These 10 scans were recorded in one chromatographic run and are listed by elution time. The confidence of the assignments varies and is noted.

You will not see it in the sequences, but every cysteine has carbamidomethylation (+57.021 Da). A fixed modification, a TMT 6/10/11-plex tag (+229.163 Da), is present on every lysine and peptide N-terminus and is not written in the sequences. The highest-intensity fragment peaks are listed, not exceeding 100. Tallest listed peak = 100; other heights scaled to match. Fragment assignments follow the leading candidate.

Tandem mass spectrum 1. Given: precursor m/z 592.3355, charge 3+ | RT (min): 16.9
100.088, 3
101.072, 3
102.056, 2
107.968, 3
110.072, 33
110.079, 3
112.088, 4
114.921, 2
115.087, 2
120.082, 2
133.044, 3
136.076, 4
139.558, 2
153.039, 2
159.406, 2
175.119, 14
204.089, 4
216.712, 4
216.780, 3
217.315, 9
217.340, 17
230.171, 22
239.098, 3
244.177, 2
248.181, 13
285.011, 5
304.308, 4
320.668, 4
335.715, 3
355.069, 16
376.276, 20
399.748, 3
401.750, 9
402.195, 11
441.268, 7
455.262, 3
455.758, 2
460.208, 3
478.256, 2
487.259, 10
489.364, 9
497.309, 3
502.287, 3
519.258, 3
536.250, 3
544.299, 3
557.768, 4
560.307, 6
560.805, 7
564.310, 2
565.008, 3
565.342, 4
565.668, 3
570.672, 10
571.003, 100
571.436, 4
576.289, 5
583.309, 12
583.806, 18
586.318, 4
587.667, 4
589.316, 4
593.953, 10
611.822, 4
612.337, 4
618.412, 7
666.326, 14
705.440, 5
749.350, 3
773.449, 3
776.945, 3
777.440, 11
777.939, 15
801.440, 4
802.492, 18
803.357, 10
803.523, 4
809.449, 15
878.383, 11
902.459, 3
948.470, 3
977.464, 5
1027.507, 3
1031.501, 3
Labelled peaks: imm Q = 101.072; imm E = 102.056; imm R-NH3 = 112.088; cleaved tag = 230.171; y1 = 376.276; y5²⁺ = 401.750; b7-H2O²⁺ = 478.256; b7²⁺ = 487.259; y2 = 489.364; b2-NH3 = 497.309; prec-CH4SO³⁺ = 571.003; y3 = 618.412; y4 = 705.440; y5 = 802.492; b6-NH3 = 809.449
Rank 1: QRPSGAM(ox)PSEIK (90%)
Monoisotopic mass: 1773.9813 Da
Mass error: +1.9 ppm
Stretches of unproven order: Q1-M7

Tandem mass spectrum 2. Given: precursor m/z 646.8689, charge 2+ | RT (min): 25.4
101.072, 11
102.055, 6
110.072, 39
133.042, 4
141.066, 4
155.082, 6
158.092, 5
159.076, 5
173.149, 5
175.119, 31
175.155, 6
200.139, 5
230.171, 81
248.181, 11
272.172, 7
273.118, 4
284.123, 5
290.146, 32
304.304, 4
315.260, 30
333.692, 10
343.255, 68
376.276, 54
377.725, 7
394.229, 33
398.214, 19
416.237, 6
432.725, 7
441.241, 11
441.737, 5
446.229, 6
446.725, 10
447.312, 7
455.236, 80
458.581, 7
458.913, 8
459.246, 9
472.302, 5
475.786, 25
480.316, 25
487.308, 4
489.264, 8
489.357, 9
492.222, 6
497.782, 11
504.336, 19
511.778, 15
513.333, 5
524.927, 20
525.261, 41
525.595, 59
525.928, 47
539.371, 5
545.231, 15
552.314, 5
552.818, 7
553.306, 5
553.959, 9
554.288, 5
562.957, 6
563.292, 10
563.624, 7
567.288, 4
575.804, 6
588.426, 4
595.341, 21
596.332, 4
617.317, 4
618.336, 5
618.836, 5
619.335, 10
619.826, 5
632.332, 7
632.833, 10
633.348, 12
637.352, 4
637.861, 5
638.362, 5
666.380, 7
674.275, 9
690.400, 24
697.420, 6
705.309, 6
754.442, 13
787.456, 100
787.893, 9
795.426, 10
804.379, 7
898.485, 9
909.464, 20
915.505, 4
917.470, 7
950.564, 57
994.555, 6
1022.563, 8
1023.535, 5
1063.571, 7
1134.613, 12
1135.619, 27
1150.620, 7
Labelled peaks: imm E = 102.055; imm C(cam) = 133.042; cleaved tag = 230.171; y1 = 376.276; b2 = 416.237; y2 = 489.357; y3 = 588.426; prec-H2O²⁺ = 637.861; prec-NH3²⁺ = 638.362; b4 = 705.309; b5 = 804.379; b6 = 917.470
Rank 1: GECEVLK (90%)
Monoisotopic mass: 1291.7212 Da
Mass error: +1.6 ppm
Stretches of unproven order: G1-E2, C3-E4

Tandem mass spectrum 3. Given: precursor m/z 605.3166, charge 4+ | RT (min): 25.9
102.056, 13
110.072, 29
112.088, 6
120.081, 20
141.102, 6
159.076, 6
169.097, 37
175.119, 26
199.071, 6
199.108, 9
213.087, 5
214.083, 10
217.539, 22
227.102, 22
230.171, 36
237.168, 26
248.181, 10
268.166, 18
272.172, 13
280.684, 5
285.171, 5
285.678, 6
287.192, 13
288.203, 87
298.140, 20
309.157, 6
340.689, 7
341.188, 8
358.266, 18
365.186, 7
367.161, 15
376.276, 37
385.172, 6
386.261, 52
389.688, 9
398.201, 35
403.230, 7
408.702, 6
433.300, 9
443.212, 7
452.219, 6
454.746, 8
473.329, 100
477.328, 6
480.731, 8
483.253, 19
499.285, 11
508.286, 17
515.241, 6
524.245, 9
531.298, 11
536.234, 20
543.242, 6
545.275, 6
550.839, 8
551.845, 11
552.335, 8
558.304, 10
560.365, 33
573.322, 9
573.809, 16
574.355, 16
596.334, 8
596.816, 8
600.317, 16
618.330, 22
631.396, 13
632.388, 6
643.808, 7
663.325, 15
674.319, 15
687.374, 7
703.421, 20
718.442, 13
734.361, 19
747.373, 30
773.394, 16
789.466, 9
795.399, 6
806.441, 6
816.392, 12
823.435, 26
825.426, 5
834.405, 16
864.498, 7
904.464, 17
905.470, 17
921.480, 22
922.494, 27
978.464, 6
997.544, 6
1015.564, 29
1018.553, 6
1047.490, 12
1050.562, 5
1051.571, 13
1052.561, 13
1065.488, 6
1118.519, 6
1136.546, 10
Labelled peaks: imm E = 102.056; cleaved tag = 230.171; y2²⁺ = 237.168; internal PAV = 268.166; y3-NH3²⁺ = 272.172; y3²⁺ = 280.684; internal PEA = 298.140; y1-H2O = 358.266; y1 = 376.276; internal PEAS = 385.172; y2 = 473.329; y8-H2O²⁺ = 499.285; y8²⁺ = 508.286; b3 = 531.298; internal PEASAS = 543.242; y3 = 560.365; b4-H2O = 600.317; b4 = 618.330; y4 = 631.396; b5 = 747.373; y6 = 789.466; b6-H2O = 816.392; b6 = 834.405; b8 = 978.464; y8-H2O = 997.544; y8 = 1015.564; b9-H2O = 1047.490; b9 = 1065.488; b10-H2O = 1118.519
Rank 1: AETSESSGSAPAVPEASASPK (99%)
Monoisotopic mass: 2417.2328 Da
Mass error: +1.9 ppm
Stretches of unproven order: A1-T3, S7-G8, A10-V13, P14-E15, A16-S17
Likely co-fragmented peptide: AHNQDLGLAGSCLAR (3+), giving y1 = 175.119; y6 = 663.325; y7 = 734.361; b5 = 795.399; y9 = 904.464

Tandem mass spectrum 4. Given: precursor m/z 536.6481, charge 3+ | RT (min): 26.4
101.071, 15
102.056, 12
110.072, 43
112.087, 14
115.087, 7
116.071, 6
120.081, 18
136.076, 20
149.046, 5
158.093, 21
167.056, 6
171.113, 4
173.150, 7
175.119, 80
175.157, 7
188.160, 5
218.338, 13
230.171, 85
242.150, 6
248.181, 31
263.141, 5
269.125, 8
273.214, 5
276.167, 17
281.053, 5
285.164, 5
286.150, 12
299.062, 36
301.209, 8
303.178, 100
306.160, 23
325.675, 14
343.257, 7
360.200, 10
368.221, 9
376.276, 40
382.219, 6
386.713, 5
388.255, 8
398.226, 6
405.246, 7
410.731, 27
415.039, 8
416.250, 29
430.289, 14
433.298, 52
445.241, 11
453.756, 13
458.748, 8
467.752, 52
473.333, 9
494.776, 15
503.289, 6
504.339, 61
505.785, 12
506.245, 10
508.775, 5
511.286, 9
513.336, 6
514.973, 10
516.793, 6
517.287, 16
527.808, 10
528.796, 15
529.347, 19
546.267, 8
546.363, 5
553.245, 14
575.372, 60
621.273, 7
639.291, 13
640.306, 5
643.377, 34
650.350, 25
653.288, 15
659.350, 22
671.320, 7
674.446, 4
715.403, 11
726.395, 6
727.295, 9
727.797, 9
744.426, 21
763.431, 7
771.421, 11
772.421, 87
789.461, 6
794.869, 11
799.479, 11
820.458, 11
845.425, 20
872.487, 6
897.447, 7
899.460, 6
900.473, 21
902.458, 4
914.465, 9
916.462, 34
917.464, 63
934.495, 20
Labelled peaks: imm Q = 101.071; imm E = 102.056; imm R-NH3 = 112.087; imm Y = 136.076; cleaved tag = 230.171; a1 = 273.214; b3-NH3²⁺ = 285.164; b1 = 301.209; y1 = 376.276; b5²⁺ = 410.731; b6-H2O²⁺ = 458.748; b6²⁺ = 467.752; y7-NH3²⁺ = 503.289; y3-NH3 = 529.347; y4 = 674.446; b5 = 820.458; b6-NH3 = 917.464; b6 = 934.495
Rank 1: AREAYNQGLK (75%)

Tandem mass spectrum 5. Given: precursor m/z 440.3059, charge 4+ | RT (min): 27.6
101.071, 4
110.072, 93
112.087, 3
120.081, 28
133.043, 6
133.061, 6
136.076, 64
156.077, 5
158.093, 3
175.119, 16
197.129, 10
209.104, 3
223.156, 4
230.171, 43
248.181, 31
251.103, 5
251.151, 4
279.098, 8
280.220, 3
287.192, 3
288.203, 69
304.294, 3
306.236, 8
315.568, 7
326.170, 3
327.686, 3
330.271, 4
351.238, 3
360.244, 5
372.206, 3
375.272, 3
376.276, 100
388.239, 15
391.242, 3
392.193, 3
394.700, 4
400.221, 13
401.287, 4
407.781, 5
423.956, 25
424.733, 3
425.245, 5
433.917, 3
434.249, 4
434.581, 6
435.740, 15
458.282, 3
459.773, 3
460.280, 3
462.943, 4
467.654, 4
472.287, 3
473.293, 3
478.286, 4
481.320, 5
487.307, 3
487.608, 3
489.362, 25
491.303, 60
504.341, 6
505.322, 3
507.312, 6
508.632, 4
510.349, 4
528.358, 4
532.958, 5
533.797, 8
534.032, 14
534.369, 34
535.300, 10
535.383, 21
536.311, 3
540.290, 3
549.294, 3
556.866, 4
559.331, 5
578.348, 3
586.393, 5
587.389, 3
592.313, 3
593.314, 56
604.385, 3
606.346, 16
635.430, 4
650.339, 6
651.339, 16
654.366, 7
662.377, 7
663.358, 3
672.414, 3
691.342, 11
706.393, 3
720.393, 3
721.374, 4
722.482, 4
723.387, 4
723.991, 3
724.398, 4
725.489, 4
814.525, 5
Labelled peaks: cleaved tag = 230.171; b2³⁺ = 315.568; y1 = 376.276; b5³⁺ = 423.956; y2 = 489.362; y6²⁺ = 586.393; y3 = 604.385; b5²⁺ = 635.430; y5 = 814.525
Rank 1: KKPLDLK (75%); alternatively KKPIDLK (20%)

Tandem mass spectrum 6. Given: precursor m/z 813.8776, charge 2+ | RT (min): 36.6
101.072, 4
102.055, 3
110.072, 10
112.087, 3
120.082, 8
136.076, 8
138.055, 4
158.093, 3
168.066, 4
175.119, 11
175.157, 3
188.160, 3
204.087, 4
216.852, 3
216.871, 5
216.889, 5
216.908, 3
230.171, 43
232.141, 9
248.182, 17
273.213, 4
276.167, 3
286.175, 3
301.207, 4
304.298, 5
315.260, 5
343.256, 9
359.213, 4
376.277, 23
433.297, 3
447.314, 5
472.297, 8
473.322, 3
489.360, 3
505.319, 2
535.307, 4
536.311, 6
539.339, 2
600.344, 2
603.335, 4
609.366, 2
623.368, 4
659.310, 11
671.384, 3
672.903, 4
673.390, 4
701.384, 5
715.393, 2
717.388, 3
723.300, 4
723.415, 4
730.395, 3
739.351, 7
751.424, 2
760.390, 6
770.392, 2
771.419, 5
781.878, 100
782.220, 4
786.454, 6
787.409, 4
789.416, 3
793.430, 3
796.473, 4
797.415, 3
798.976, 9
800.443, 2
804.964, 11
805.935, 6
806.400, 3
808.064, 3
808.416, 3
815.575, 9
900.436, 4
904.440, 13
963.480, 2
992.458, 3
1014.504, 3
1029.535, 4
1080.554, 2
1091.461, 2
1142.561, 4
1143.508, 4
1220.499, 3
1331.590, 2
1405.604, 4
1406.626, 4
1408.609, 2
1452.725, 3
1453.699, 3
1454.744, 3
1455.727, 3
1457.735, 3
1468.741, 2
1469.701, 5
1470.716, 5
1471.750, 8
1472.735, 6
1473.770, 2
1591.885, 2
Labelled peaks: imm Q = 101.072; imm E = 102.055; imm R-NH3 = 112.087; y1-NH3 = 158.093; y1 = 175.119; cleaved tag = 230.171; y2 = 232.141; a1 = 315.260; b1 = 343.256; b2 = 472.297; b3 = 603.335; y6-CH4SO = 659.310; y6 = 723.300; b4-H2O = 771.419; prec-CH4SO²⁺ = 781.878; b4 = 789.416; b5 = 904.440; y9-CH4SO = 1091.461; y10-CH4SO = 1220.499
Rank 1: IEMWDSM(ox)QEGR (90%)
Monoisotopic mass: 1625.7381 Da
Mass error: +1.6 ppm
Stretches of unproven order: S6-E9

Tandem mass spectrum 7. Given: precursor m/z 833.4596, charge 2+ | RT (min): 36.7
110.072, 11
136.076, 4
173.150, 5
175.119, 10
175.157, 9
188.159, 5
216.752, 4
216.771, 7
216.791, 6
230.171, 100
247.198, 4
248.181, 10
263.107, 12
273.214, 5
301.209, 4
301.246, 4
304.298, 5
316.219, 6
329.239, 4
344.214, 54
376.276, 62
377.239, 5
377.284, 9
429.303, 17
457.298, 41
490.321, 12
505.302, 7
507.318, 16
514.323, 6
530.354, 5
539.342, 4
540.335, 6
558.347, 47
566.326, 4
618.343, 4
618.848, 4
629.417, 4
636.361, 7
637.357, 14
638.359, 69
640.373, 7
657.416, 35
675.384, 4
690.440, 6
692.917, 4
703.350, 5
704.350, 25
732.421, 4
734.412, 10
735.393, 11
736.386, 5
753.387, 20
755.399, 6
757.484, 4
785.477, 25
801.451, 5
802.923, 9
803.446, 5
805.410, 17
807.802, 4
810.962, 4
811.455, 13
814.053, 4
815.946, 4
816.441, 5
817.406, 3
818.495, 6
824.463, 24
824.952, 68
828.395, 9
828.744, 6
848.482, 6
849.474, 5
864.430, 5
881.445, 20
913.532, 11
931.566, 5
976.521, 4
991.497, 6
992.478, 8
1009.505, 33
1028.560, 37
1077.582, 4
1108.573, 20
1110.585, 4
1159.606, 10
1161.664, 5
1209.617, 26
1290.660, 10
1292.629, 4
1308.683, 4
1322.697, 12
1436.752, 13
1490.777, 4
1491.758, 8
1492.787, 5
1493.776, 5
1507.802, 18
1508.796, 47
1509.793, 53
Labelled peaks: cleaved tag = 230.171; a1 = 316.219; b1 = 344.214; y1 = 376.276; a2 = 429.303; b2 = 457.298; y2 = 507.318; a3 = 530.354; b3-H2O = 540.335; b3 = 558.347; a4 = 629.417; y3 = 638.359; b4 = 657.416; y4 = 753.387; a5 = 757.484; b5 = 785.477; prec-H2O²⁺ = 824.463; prec-NH3²⁺ = 824.952; y5 = 881.445; b6 = 913.532; y6-H2O = 991.497; y6-NH3 = 992.478; y6 = 1009.505; b7 = 1028.560; y7 = 1108.573; b8 = 1159.606; y8 = 1209.617; y9 = 1322.697
Rank 1: NLTVQQDMMK (99%)
Monoisotopic mass: 1664.8995 Da
Mass error: +3.1 ppm
Stretches of unproven order: none

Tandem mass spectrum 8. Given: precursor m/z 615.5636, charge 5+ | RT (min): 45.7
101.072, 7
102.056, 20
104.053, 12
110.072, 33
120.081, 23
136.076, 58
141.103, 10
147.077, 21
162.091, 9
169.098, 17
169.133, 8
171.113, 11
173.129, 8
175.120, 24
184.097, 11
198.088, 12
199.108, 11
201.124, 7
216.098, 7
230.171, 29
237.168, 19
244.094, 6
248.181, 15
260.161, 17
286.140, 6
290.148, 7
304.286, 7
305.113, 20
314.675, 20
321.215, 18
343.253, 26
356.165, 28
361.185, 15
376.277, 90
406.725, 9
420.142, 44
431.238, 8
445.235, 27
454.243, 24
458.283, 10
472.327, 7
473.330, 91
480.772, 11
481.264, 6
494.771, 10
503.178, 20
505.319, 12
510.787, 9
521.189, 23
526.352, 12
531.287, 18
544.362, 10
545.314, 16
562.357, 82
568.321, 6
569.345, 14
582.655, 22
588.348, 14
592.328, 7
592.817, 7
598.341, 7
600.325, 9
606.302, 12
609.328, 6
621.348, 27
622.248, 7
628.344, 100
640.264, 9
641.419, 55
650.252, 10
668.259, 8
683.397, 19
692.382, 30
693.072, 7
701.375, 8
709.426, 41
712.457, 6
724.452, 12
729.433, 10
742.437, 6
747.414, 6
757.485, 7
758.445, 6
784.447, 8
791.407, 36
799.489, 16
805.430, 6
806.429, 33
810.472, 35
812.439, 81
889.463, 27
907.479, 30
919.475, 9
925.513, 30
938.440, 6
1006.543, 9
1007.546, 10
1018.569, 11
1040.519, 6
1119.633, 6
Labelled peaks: imm E = 102.056; cleaved tag = 230.171; y2²⁺ = 237.168; y4²⁺ = 321.215; b1 = 343.253; y1 = 376.277; y2 = 473.330; y3-H2O = 526.352; y3 = 544.362; b3 = 569.345; y4 = 641.419; b4 = 683.397; y5 = 712.457; internal PTPAK = 724.452; a5 = 784.447; y6 = 799.489; b5 = 812.439; b6 = 925.513
Rank 1: IPENEIPTPAKPVTDLTSAPAPK (99%)
Monoisotopic mass: 3072.7679 Da
Mass error: +4.4 ppm
Stretches of unproven order: P2-E3, P7-T17
Likely co-fragmented peptide: DLYANTVLSGGTTM(ox)YPGIADR (4+), giving y1 = 175.120; y2 = 290.148; y3 = 361.185; b2 = 458.283; y5 = 531.287; b3 = 621.348; y6 = 628.344; b4 = 692.382; y7 = 791.407; b5 = 806.429; b6 = 907.479; y8 = 938.440; b7 = 1006.543; b8 = 1119.633

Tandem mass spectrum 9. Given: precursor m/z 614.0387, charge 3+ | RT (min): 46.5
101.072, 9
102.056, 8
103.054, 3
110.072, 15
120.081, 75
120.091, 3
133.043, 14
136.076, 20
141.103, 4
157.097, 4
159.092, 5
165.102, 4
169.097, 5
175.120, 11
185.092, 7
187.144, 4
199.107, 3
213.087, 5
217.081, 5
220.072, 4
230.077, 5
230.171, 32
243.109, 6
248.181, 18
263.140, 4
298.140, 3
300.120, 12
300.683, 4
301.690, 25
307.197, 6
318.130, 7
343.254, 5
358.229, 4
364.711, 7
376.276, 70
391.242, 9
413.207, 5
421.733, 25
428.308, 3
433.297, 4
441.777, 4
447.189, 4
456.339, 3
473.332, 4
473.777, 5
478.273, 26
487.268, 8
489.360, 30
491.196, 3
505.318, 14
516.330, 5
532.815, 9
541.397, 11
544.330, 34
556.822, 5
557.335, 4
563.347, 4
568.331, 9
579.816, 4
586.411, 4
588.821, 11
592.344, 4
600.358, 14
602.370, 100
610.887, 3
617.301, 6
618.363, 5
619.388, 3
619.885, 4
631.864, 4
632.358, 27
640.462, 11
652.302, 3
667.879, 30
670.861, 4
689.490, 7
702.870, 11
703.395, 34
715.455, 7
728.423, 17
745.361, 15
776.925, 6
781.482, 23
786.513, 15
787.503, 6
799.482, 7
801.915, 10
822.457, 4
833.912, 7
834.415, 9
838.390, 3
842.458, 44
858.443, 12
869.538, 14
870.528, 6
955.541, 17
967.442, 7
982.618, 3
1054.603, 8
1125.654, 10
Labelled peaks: imm Q = 101.072; imm E = 102.056; cleaved tag = 230.171; y3²⁺ = 301.690; b1 = 358.229; y1 = 376.276; b2 = 487.268; y2 = 505.318; b3 = 600.358; y3 = 602.370; y4 = 715.455; b4 = 728.423; b5 = 842.458; b6 = 955.541; b7 = 1054.603; b8 = 1125.654
Rank 1: QELQNLVAIPEK (99%)
Monoisotopic mass: 1839.0871 Da
Mass error: +3.9 ppm
Stretches of unproven order: none

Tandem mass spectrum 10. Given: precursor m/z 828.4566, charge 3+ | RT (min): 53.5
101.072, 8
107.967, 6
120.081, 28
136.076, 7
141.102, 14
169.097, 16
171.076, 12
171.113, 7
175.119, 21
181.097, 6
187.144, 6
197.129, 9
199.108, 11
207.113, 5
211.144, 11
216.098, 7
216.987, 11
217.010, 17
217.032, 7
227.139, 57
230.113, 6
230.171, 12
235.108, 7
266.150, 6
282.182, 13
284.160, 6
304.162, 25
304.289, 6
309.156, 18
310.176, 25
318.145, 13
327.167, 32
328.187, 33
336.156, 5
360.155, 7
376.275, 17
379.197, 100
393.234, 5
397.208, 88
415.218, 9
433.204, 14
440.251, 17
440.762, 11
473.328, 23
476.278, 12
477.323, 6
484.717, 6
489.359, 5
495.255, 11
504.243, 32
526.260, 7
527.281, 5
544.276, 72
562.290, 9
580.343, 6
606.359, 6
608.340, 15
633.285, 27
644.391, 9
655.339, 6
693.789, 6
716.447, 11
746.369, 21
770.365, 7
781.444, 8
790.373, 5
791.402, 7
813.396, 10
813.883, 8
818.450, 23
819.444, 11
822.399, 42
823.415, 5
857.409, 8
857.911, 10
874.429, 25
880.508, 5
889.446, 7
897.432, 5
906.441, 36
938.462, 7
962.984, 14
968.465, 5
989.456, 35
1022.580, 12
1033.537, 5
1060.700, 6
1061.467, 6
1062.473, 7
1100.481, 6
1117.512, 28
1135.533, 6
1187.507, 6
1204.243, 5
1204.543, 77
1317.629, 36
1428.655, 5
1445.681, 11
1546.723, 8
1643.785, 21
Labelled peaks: imm Q = 101.072; imm F = 120.081; imm Y = 136.076; cleaved tag = 230.171; y1 = 376.275; b1 = 393.234; y2 = 477.323; y3 = 606.359; b4 = 781.444; y5 = 818.450; b5 = 880.508; b7 = 1022.580; y7 = 1033.537
Rank 1: YLQFVAALTDVNTPDETK (90%)
Monoisotopic mass: 2482.3361 Da
Mass error: +4.8 ppm
Stretches of unproven order: L2-F4, L8-V11, N12-T13, P14-D15

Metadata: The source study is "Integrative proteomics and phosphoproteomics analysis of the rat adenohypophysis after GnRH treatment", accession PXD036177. Sample species: Rattus norvegicus. Experimental condition: material: adenohypophysis; multiplexed conditions: negative control and GnRH (gonadorelin) treated. Enzyme: trypsin. Acquired on Q Exactive HF with HCD.